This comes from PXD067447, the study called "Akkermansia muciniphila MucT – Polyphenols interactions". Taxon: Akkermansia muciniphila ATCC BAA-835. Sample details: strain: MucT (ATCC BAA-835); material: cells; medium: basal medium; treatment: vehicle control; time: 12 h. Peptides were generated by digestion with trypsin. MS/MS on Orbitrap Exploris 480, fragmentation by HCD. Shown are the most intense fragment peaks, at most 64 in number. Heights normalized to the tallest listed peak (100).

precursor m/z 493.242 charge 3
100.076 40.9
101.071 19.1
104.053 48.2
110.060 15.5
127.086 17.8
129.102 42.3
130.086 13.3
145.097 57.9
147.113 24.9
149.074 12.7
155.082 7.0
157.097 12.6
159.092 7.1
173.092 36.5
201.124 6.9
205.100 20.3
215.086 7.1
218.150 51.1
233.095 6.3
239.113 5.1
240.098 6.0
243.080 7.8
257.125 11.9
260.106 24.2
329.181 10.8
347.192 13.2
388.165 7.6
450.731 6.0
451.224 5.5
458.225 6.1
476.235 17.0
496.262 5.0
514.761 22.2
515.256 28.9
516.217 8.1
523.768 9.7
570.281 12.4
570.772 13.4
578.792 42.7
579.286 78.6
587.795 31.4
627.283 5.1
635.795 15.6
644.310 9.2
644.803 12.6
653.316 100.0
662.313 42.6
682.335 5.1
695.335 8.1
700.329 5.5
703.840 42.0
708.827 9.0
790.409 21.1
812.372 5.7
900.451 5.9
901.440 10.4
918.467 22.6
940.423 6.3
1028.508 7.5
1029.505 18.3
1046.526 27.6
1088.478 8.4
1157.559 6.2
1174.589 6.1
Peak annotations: y1 = 147.11, y2 = 218.15, y3 = 347.19, y4 = 476.24, y5 = 662.31, y6 = 790.41, y7 = 918.47, y8 = 1046.53, y8++ = 523.77, y9 = 1174.59, y9++ = 587.80, y10++ = 653.32, y11++ = 703.84, b2 = 173.09, y1-H2O = 129.10, y1-NH3 = 130.09, y2-NH3 = 201.12, y3-H2O = 329.18, y4-H2O = 458.23, y7-H2O = 900.45, y7-NH3 = 901.44, y7-H2O++ = 450.73, y7-NH3++ = 451.22, y8-H2O = 1028.51, y8-NH3 = 1029.51, y8-H2O++ = 514.76, y8-NH3++ = 515.26, y9-NH3 = 1157.56, y9-H2O++ = 578.79, y9-NH3++ = 579.29, y10-NH3++ = 644.80, b2-H2O = 155.08, a2 = 145.10, int TM-CO = 205.10, int TM-H2O = 215.09, int TM = 233.10, int QQ = 257.13, int MQ = 260.11, int MQQ = 388.17, imm Q = 101.07, imm M = 104.05, imm W = 159.09
Candidate: ATMQQQKWEEAK
Chance of being right: 99%
Modifications: none
Molecular formula: C63H100N18O21S
Monoisotopic mass: 1476.7031 Da
Intensity explained: 81%
Backbone bonds with an ion: 11 of 11
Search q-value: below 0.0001
Protein: Tetratricopeptide repeat protein (Amuc_1443, B2UKZ2)
Residues: 187-198
Protein's organism: Akkermansia muciniphila